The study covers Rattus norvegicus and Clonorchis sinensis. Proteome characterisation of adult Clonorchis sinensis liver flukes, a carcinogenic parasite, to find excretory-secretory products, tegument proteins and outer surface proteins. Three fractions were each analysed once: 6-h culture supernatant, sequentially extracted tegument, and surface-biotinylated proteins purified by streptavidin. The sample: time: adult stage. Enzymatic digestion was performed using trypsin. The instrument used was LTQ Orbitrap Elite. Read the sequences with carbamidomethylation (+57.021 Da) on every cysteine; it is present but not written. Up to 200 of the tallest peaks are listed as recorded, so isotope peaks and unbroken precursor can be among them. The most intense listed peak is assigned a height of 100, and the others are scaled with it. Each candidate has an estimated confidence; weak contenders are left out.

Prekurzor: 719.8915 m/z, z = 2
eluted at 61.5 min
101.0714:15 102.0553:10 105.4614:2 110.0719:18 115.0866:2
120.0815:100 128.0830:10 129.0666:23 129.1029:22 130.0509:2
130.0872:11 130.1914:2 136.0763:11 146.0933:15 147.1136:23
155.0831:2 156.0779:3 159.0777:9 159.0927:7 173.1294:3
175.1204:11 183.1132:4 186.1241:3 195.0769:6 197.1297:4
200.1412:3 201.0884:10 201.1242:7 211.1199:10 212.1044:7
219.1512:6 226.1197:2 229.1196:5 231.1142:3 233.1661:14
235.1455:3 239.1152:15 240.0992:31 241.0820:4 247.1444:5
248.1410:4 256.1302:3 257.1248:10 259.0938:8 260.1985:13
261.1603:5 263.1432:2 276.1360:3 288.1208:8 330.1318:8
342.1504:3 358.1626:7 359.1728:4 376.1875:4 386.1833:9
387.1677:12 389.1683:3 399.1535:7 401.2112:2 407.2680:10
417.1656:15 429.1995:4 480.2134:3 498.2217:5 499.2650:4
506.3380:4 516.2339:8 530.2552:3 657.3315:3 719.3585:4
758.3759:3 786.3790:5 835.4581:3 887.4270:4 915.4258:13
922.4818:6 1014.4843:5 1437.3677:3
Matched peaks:
120.0815,immonium F
240.0992,b2-NH3
147.1136,y1
129.1029,y1-H2O
101.0714,a1
239.1152,b2-H2O
417.1656,int SAEE
233.1661,int FL-CO
915.4258,b8-H2O
260.1985,y2
387.1677,b3-NH3
130.0872,y1-NH3
201.0884,int AE
407.2680,y3
102.0553,immonium E
257.1248,b2
159.0777,int SA
386.1833,b3-H2O
288.1208,int SAE
259.0938,int EE
330.1318,int AEE
201.1242,int LS
358.1626,int EEV
922.4818,y8
219.1512,int VF-CO
247.1444,int VF
229.1196,int EV
1014.4843,b9-H2O
261.1603,int FL
786.3790,b7-H2O
183.1132,int LS-H2O
248.1410,int QF-CO
429.1995,int AEEV
506.3380,y4
241.0820,int EE-H2O
376.1875,int EVF
499.2650,b4-H2O
173.1294,int LS-CO
835.4581,y7
276.1360,int QF
657.3315,b6-H2O
Assignment: QQFLSAEEVFIK
Match confidence: 99%
Modified residues: none
Precursor mass error: +12.5 ppm
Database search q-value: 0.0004
Precursor neutral mass: 1437.768 Da